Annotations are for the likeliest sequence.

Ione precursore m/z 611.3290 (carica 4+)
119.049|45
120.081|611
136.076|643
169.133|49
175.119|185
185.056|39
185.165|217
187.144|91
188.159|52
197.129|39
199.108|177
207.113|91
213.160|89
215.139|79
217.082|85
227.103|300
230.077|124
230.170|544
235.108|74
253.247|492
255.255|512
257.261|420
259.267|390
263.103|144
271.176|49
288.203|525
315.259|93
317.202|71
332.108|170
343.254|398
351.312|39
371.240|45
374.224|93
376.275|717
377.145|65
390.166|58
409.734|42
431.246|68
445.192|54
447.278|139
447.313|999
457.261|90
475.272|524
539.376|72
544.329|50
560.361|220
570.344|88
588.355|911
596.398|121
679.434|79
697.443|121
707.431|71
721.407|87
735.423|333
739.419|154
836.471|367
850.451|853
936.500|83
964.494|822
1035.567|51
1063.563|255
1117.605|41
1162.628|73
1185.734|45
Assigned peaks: 120.081 imm(F), 136.076 imm(Y), 185.165 internal VI-CO, 187.144 internal TL-CO, 197.129 internal TL-H2O, 199.108 internal PE-CO, 207.113 internal YA-CO, 213.160 internal VI, 215.139 internal TL, 217.082 internal TD, 227.103 internal PE, 230.077 internal DN, 230.170 cleaved tag, 235.108 internal YA, 263.103 internal FD, 317.202 b1, 332.108 internal TDD, 374.224 b2, 376.275 y1, 377.145 internal FDN, 390.166 internal PEY, 409.734 y5-H2O++, 445.192 internal ITDD, 447.278 a3, 447.313 y2, 457.261 b3-H2O, 475.272 b3, 560.361 a4, 570.344 b4-H2O, 588.355 b4, 707.431 a5, 721.407 y4-H2O, 735.423 b5, 739.419 y4, 836.471 y5, 850.451 b6, 936.500 a7, 964.494 b7, 1035.567 a8, 1063.563 b8, 1162.628 b9
ID: [TMT6plex]-SGTLFDNVVITDDPEYAK[TMT6plex] (secure)
Modifications: a TMT 6/10/11-plex tag on the N-terminus and a TMT 6/10/11-plex tag on K18 | Calculated mass: 2441.2732 Da | Intensity explained: 73% | Bonds covered: 13 of 17 | From protein: Calreticulin (KIW84_064128, A0A9D4WAS3) | Residues: 328-345 | Precursor neutral mass: 2441.287 Da | Stretches of unproven order: I10-D13, E15-Y16

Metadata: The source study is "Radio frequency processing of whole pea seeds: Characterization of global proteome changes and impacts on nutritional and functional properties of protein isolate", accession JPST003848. Sampled organism(s): Lathyrus oleraceus subsp. oleraceus. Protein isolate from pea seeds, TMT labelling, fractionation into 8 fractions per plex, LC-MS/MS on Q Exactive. The sample was digested using trypsin. The experiment used Q Exactive as its mass spectrometer.